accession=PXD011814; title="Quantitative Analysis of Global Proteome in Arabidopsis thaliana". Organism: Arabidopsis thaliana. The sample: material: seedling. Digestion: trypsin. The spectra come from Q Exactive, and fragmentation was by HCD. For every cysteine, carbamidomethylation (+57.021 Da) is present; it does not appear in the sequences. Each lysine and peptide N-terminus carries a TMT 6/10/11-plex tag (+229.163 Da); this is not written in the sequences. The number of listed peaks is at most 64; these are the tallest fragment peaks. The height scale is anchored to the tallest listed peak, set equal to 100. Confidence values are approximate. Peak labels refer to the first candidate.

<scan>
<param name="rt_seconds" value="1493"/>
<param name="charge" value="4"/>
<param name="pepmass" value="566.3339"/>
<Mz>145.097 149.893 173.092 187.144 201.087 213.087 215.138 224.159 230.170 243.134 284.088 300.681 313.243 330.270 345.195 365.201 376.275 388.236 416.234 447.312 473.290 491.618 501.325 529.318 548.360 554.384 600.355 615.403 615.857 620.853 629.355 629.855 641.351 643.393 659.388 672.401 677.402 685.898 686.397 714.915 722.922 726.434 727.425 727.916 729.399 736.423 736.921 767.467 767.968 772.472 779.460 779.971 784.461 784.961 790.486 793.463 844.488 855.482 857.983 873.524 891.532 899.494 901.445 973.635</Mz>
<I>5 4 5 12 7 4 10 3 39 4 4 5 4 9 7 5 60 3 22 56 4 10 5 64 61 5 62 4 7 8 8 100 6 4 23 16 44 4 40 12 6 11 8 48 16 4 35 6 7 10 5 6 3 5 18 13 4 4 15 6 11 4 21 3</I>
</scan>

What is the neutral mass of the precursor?
2261.306 Da, found by subtracting 1.00728 from the m/z and multiplying the difference by 4.

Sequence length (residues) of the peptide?
A total of 15 residues.

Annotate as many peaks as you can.
376.275 (y1); 447.312 (y2); 224.159 (y2++); 548.360 (y3); 677.402 (y4); 790.486 (y5); 891.532 (y6); 767.467 (y10++); 345.195 (b1); 416.234 (b2); 529.318 (b3); 600.355 (b4); 729.399 (b5); 901.445 (b7); 629.855 (b8++); 686.397 (b9++); 736.921 (b10++); 793.463 (b11++); 857.983 (b12++); 659.388 (y4-H2O); 772.472 (y5-H2O); 873.524 (y6-H2O); 620.853 (b8-H2O++); 727.916 (b10-H2O++); 784.461 (b11-H2O++); 388.236 (a2); 501.325 (a3); 145.097 (int(TA-CO)); 173.092 (int(TA)); 187.144 (int(IT-CO)); 201.087 (int(AE)); 215.138 (int(IT)); 243.134 (int(LE)); 473.290 (int(DK)); 643.393 (int(GDKI)); 230.170 (cleaved tag); 767.968 (y10++ M+1); 784.961 (b11-H2O++ M+1)

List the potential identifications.
DALAEGDKITLETAK
Reliability: very strong

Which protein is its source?
V-type proton ATPase catalytic subunit A (VHA-A, O23654), residues 502 to 516 (other genes whose proteins hold it: 1).

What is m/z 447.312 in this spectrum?
The ion at m/z 447.312 is y2, corresponding to the last 2 residues (AK), charge 1+.

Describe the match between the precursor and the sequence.
The computed m/z is 566.3345; the error is therefore -1.0 ppm.